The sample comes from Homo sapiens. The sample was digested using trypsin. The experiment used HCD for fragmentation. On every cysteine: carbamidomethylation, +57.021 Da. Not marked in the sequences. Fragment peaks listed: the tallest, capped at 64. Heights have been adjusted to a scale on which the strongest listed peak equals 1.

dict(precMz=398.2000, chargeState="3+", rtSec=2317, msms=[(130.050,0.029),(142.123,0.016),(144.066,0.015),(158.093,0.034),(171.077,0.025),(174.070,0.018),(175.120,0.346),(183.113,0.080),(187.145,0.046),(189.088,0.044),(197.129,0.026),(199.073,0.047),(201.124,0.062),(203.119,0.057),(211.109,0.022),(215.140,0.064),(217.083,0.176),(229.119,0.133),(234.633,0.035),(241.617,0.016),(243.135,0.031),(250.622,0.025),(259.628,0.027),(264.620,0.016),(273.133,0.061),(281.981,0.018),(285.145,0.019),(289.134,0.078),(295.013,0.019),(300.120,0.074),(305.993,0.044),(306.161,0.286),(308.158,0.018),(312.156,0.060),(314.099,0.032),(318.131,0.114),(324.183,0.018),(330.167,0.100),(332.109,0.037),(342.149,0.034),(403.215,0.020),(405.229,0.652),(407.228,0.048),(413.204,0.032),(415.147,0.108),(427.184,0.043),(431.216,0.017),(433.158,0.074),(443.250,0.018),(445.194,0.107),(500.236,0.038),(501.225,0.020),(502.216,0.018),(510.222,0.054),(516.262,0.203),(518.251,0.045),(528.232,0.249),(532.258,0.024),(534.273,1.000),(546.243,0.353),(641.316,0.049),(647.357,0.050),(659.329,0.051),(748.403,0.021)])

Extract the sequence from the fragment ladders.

The neutral mass of the precursor (m/z 398.2000, 3+) is 1191.578 Da.

y series, C-terminal end first, starting from the mass of water plus a proton (19.018):
y1 175.120: +156.102 = R
y2 306.161: +131.041 = M
y3 405.229: +99.068 = V
y4 534.273: +129.044 = E
y5 647.357: +113.084 = L/I
y6 748.403: +101.046 = T
Gap from the last y ion to MH+: 444.18 = a gap of unknown composition

b ladder from the N-terminus, baseline proton = 1.007:
b2 229.119: +228.112 = possibly D + L/I, or E + V, or M + P
b3 330.167: +101.048 = T
b4 445.194: +115.027 = D
b5 546.243: +101.049 = T
b6 659.329: +113.086 = L/I

So far the sequence reads [228.112]TDTLEVMR, with masses in place of the unread parts. L = Leu or Ile.

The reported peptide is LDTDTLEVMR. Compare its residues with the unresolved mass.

LD accounts for the 228.112 gap (calc. 228.111).
Calculated mass 1191.581 Da; observed 1191.578 Da.

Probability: 90%
Annotation: 534.273 is y_4; 405.229 is y_3; 546.243 is b_5; 175.120 is y_1; 306.161 is y_2; 528.232 is b_5-H2O; 516.262 is y_4-H2O; 217.083 is internal-DT; 229.119 is b_2; 318.131 is internal-TDT; 445.194 is b_4; 330.167 is b_3; 289.134 is y_2-NH3; 300.120 is internal-TDT-H2O; 433.158 is internal-DTDT; 215.140 is internal-TL; 201.124 is a_2; 312.156 is b_3-H2O; 203.119 is y_3^2; 659.329 is b_6; 647.357 is y_5; 641.316 is b_6-H2O; 199.073 is internal-DT-H2O; 187.145 is internal-TL-CO; 518.251 is a_5; 189.088 is internal-DT-CO; 427.184 is b_4-H2O; 332.109 is internal-DTD; 158.093 is y_1-NH3; 314.099 is internal-DTD-H2O; 243.135 is internal-LE; 197.129 is internal-TL-H2O; 211.109 is b_2-H2O; 748.403 is y_6; 324.183 is y_5^2; 443.250 is internal-TLEV; 431.216 is internal-TDTL